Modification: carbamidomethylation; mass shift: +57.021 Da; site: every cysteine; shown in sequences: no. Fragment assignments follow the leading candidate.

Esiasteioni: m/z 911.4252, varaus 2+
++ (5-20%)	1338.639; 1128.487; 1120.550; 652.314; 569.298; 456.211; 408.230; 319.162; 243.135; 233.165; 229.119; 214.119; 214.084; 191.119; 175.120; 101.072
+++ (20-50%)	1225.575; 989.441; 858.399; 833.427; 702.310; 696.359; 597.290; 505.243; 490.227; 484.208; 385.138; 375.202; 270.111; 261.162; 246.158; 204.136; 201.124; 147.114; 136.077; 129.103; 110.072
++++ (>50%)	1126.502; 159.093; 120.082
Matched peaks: 175.120 -> y1 +R | 246.158 -> y2 +A | 375.202 -> y3 +E | 490.227 -> y4 +D | 702.310 -> y6 +PD | 858.399 -> y8 +GV | 989.441 -> y9 +M | 1126.502 -> y10 +H | 1225.575 -> y11 +V | 1338.639 -> y12 +L | 270.111 -> b3 +PGD | 385.138 -> b4 +D | 484.208 -> b5 +V | 597.290 -> b6 +L | 696.359 -> b7 +V | 833.427 -> b8 +H | 1120.550 -> b11 +MGV | 456.211 -> a5 | 569.298 -> a6 | 110.072 -> imm H
Peptide call: PGDDVLVHMGVPDDEAR (almost certain)
Modifications: none | Molecular formula: C76H120N22O28S | Monoisotopic mass: 1820.8363 Da | Precursor mass error: -0.3 ppm | Backbone bonds with an ion: 12 of 16 | Taxon: Candida albicans | Measured neutral mass: 1820.836 Da | Order not shown by the fragments: P1-D3, G10-V11, P12-D13

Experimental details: The sample comes from Candida albicans. Experimental condition: material: isolated mitochondria; extract: FASP trypsin digest. Protease used: trypsin. Data were collected with HCD fragmentation on LTQ Orbitrap Elite.